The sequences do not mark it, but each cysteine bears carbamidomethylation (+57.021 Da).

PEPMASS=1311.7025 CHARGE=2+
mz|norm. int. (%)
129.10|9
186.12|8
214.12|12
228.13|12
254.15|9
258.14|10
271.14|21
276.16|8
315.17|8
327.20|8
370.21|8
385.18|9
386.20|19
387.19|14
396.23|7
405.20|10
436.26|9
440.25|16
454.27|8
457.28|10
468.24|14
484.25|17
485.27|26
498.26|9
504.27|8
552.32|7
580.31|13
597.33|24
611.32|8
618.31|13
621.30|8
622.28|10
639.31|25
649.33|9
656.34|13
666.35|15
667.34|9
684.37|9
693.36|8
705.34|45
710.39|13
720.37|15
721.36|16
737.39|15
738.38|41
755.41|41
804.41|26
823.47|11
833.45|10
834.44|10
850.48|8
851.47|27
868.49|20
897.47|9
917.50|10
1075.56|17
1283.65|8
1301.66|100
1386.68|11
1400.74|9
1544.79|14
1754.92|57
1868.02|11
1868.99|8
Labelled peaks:
276.16 → y2+ +EK
405.20 → y3+ +E
504.27 → y4+ +V
618.31 → y5+ +N
705.34 → y6+ +S
804.41 → y7+ +V
917.50 → y8+ +I
1075.56 → y10+ +GT
1301.66 → y12+ +PE
1400.74 → y13+ +V
1544.79 → y15+ +GS
1754.92 → y17+ +PL
1868.02 → y18+ +L
386.20 → b4+
485.27 → b5+ +V
656.34 → b7+ +GN
755.41 → b8+ +V
868.49 → b9+ +L
129.10 → y1-H2O+
258.14 → y2-H2O+
387.19 → y3-H2O+
1283.65 → y12-H2O+
254.15 → b3-H2O+
468.24 → b5-NH3+
639.31 → b7-NH3+
737.39 → b8-H2O+
738.38 → b8-NH3+
850.48 → b9-H2O+
851.47 → b9-NH3+
457.28 → a5+
186.12 → NV-CO internal
214.12 → NV internal
228.13 → LN internal
271.14 → NVG internal
315.17 → SLN internal
327.20 → LNV internal
370.21 → VGNV internal
Peptide: ASLNVGNVLPLGSVPEGTIVSNVEEK, probability 99%
Modified residues: none; Bonds covered: 16 of 25; Source protein: Large ribosomal subunit protein uL2B (RPL2B, P0CX46); Protein's organism: Saccharomyces cerevisiae; Observed mass: 2621.390 Da; Order taken from the database: A1-N4, G6-N7, P10-L11, G12-S13, P15-E16, G17-T18, E25-K26

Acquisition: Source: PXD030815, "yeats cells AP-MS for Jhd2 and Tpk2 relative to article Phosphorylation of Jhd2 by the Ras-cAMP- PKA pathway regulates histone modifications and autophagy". This one is from Saccharomyces cerevisiae. The study asks how glucose availability, via the Ras-cAMP-PKA pathway, regulates histone H3K4 trimethylation through phosphorylation of the demethylase Jhd2 by the PKA subunit Tpk2. Affinity purification-mass spectrometry of tagged Jhd2 and Tpk2 from yeast was used to find interacting proteins and to map Jhd2 phosphorylation sites (S321, S340). Experimental condition: material: affinity-purified protein complexes from cell lysate; medium: YPD rich medium; time: grown to OD600 1.0; extract: anti-FLAG or IgG bead affinity purification, on-bead trypsin digest. Cleaved with trypsin. Data were collected with HCD fragmentation on Q Exactive HF.